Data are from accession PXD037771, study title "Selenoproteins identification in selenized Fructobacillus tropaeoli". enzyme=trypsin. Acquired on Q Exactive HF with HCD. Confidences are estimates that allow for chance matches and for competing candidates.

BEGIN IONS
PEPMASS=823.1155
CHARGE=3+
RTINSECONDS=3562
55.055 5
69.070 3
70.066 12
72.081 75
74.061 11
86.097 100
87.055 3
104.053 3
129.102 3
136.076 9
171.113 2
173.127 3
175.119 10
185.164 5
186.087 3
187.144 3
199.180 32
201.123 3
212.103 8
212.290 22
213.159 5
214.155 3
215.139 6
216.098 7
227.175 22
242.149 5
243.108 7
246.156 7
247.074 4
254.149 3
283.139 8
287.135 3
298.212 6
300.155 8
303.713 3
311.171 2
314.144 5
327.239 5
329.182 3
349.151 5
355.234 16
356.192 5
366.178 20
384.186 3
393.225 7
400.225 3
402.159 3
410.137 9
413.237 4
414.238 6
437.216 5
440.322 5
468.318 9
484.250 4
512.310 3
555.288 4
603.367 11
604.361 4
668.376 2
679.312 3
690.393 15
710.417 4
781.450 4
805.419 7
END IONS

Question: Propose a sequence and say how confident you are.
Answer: IIAGINQAPNATVITNADSPIFAR, probability 0.99

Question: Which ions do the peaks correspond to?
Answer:
imm(P): 70.07
imm(V): 72.08
imm(T): 74.06
imm(L/I): 86.10
imm(N): 87.06
internal GI: 171.11
internal TV-CO: 173.13
y1: 175.12
internal VI-CO: 185.16
internal NA: 186.09
internal IT-CO: 187.14
a2: 199.18
internal TV: 201.12
internal PN: 212.10
internal VI: 213.16
internal IT: 215.14
internal TN: 216.10
b2: 227.18
internal IAG: 242.15
internal NQ: 243.11
y2: 246.16
internal APN: 283.14
internal NAT: 287.14
b3: 298.21
internal ITN-H2O: 311.17
internal NQA: 314.14
a4: 327.24
internal ITN: 329.18
b4: 355.23
internal INQ: 356.19
internal PNAT: 384.19
y3: 393.23
internal TNAD: 402.16
a5: 440.32
b5: 468.32
y5: 603.37
y6: 690.39
b7: 710.42
b8: 781.45
y7: 805.42

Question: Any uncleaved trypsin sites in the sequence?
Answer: Missed cleavages: none.

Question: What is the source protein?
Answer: Lipid II isoglutaminyl synthase (glutamine-hydrolyzing) subunit MurT (murT, A0ABN9YR57), residues 156 to 179.

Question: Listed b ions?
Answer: b2, b3, b4, b5, b7 and b8.

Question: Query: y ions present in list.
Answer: y1, y2, y3, y5, y6 and y7.